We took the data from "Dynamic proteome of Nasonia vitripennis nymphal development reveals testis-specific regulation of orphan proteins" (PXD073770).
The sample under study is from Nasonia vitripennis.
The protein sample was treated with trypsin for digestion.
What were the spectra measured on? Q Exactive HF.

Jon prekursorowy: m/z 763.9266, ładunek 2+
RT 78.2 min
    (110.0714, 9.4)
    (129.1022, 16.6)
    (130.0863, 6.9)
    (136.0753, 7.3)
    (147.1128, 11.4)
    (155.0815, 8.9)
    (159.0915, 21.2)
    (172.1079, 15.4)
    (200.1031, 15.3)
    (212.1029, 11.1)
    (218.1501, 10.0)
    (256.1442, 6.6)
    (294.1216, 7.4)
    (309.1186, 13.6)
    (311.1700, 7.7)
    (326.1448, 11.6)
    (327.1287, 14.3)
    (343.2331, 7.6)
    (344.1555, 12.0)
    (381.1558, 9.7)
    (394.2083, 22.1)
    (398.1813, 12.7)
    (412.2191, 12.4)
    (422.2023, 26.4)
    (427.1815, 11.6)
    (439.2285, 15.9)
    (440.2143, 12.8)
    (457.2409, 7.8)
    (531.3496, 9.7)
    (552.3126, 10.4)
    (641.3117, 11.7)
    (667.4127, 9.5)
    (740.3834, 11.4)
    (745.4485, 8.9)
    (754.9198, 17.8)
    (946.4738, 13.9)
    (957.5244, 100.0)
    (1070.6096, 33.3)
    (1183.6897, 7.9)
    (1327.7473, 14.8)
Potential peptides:
* QAGSILPDVDTLVAK | 99%
Chemical formula: C67H115N17O23
Precursor error: +2.3 ppm
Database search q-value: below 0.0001
Protein match: Electron transfer flavoprotein subunit beta (100114751, A0A7M7G9M9)
Order not fixed by the main ion series: Q1-A2, G3-S4, P7-D8, V9-D10, T11-V13
Ions assigned: y1-H2O at 129.1022; y1-NH3 at 130.0863; y1 at 147.1128; a2 at 172.1079; b2 at 200.1031; y2 at 218.1501; b4-H2O at 326.1448; b4-NH3 at 327.1287; b4 at 344.1555; internal-PDVD at 427.1815; b5-H2O at 439.2285; b5-NH3 at 440.2143; b5 at 457.2409; y5 at 531.3496; b6-H2O at 552.3126; internal-PDVDTL at 641.3117; y7 at 745.4485; parent-H2O^2 at 754.9198; y9 at 957.5244; y10 at 1070.6096; y11 at 1183.6897; y13 at 1327.7473